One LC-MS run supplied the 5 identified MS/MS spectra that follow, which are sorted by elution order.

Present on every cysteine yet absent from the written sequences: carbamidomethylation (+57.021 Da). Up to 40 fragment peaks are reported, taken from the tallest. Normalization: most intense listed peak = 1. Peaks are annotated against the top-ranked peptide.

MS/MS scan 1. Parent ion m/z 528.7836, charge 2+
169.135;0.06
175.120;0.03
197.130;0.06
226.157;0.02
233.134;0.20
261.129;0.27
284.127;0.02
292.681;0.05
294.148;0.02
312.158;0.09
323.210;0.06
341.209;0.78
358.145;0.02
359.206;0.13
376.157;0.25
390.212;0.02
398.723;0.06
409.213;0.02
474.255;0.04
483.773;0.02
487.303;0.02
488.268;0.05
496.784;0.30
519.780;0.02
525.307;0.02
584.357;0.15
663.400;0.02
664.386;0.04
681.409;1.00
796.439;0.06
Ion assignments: [(175.12, "y1 +R"), (359.21, "y3 +PS"), (487.30, "y4 +K"), (584.36, "y5 +P"), (292.68, "y5++"), (681.41, "y6 +P"), (341.21, "y6++"), (796.44, "y7 +D"), (398.72, "y7++"), (261.13, "b2 +M(ox)L"), (376.16, "b3 +D"), (663.40, "y6-H2O"), (664.39, "y6-NH3"), (390.21, "y7-NH3++"), (197.13, "b2-CH4SO"), (312.16, "b3-CH4SO"), (358.15, "b3-H2O"), (409.21, "b4-CH4SO"), (233.13, "a2"), (496.78, "parent-CH4SO++"), (519.78, "parent-H2O++"), (226.16, "internal-PK"), (323.21, "internal-PPK")]
Possible sequences:
1. M(ox)LDPPKPSR - confident
Share of listed intensity explained: 94%
Species: Homo sapiens
Order not fixed by the main ion series: M1-L2, P7-S8

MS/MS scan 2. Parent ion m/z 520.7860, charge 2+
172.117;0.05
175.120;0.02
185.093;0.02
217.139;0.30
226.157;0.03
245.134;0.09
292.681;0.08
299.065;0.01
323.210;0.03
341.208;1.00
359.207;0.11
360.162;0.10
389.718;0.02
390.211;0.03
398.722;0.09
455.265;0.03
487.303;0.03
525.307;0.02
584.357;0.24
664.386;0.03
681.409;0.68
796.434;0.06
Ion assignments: [(175.12, "y1 +R"), (359.21, "y3 +PS"), (487.30, "y4 +K"), (584.36, "y5 +P"), (292.68, "y5++"), (681.41, "y6 +P"), (341.21, "y6++"), (796.43, "y7 +D"), (398.72, "y7++"), (455.27, "y8++ +L"), (245.13, "b2 +ML"), (360.16, "b3 +D"), (390.21, "b7++"), (664.39, "y6-NH3"), (389.72, "y7-H2O++"), (217.14, "a2"), (185.09, "internal-PS"), (226.16, "internal-PK"), (323.21, "internal-PPK")]
Possible sequences:
1. MLDPPKPSR - confident
Share of listed intensity explained: 97%
Species: Homo sapiens
Order not fixed by the main ion series: none

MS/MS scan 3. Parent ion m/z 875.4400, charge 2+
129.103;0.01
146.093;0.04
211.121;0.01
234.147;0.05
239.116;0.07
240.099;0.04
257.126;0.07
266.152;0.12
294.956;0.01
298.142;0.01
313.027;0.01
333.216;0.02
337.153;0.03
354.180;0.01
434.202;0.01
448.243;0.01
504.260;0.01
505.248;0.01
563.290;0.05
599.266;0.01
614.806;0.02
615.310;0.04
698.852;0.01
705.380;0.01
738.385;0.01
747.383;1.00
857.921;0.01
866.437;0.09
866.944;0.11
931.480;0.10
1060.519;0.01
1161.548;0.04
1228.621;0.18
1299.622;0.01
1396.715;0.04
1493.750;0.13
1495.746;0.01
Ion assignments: [(234.15, "y2 +SK"), (333.22, "y3 +V"), (448.24, "y4 +D"), (705.38, "y7 +SAV"), (931.48, "y9 +PE"), (1060.52, "y10 +E"), (1228.62, "y12 +PA"), (614.81, "y12++"), (1396.72, "y14 +PA"), (698.85, "y14++"), (1493.75, "y15 +P"), (747.38, "y15++"), (257.13, "b2 +QQ"), (354.18, "b3 +P"), (129.10, "y1-H2O"), (738.39, "y15-H2O++"), (239.12, "b2-H2O"), (240.10, "b2-NH3"), (337.15, "b3-NH3"), (434.20, "b4-NH3"), (504.26, "b5-H2O"), (505.25, "b5-NH3"), (866.44, "parent-H2O++"), (866.94, "parent-NH3++"), (266.15, "internal-PPA"), (298.14, "internal-PAE"), (563.29, "internal-PPAPAE")]
Possible sequences:
1. QQPPAPAEPESAVDVSK - confident
Share of listed intensity explained: 92%
Species: Homo sapiens
Order not fixed by the main ion series: P4-A5, P6-A7, P9-E10, S11-V13, S16-K17

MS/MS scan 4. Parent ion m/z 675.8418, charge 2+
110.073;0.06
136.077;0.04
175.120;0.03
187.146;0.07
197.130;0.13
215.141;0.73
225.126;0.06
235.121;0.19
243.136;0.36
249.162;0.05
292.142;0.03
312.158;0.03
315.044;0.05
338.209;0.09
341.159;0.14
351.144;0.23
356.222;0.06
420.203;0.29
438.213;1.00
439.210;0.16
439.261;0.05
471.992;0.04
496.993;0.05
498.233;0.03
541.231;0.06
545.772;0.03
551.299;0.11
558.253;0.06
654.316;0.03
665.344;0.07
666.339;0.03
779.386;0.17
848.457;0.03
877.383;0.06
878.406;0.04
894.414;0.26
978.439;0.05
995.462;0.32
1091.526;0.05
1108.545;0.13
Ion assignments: [(341.16, "y3 +HGQ"), (438.21, "y4 +P"), (551.30, "y5 +I"), (665.34, "y6 +N"), (779.39, "y7 +N"), (894.41, "y8 +D"), (995.46, "y9 +T"), (498.23, "y9++"), (1108.55, "y10 +L"), (243.14, "b2 +EI"), (356.22, "b3 +L"), (420.20, "y4-H2O"), (877.38, "y8-NH3"), (978.44, "y9-NH3"), (1091.53, "y10-NH3"), (545.77, "y10-H2O++"), (225.13, "b2-H2O"), (338.21, "b3-H2O"), (439.26, "b4-H2O"), (215.14, "a2"), (235.12, "internal-PH"), (292.14, "internal-PHG"), (110.07, "imm. H")]
Possible sequences:
1. EILTDNNIPHGQ - confident
Share of listed intensity explained: 79%
Species: Homo sapiens
Order not fixed by the main ion series: E1-I2, H10-Q12

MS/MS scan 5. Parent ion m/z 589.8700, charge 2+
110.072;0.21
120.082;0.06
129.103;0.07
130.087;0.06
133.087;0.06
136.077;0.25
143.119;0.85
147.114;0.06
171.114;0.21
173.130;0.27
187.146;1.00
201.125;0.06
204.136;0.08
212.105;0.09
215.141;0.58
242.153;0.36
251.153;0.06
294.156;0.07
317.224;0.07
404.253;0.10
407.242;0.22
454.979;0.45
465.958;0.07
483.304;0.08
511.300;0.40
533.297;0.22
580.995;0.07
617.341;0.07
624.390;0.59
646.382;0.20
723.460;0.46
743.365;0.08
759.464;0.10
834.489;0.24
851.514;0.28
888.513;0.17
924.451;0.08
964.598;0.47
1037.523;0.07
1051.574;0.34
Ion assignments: [(147.11, "y1 +K"), (317.22, "y3 +VA"), (511.30, "y5 +GH"), (624.39, "y6 +L"), (723.46, "y7 +V"), (851.51, "y8 +Q"), (964.60, "y9 +L"), (215.14, "b2 +TI"), (129.10, "y1-H2O"), (130.09, "y1-NH3"), (201.13, "y2-NH3"), (834.49, "y8-NH3"), (187.15, "a2"), (143.12, "internal-LG-CO"), (171.11, "internal-LG"), (242.15, "internal-LQ"), (294.16, "internal-GHV"), (407.24, "internal-VLGH"), (110.07, "imm. H")]
Possible sequences:
1. TILQVLGHVAK - confident
Share of listed intensity explained: 68%
Species: Homo sapiens
Order not fixed by the main ion series: T1-I2, G7-H8, V9-A10

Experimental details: organism=Homo sapiens. Fragmentation technique: HCD.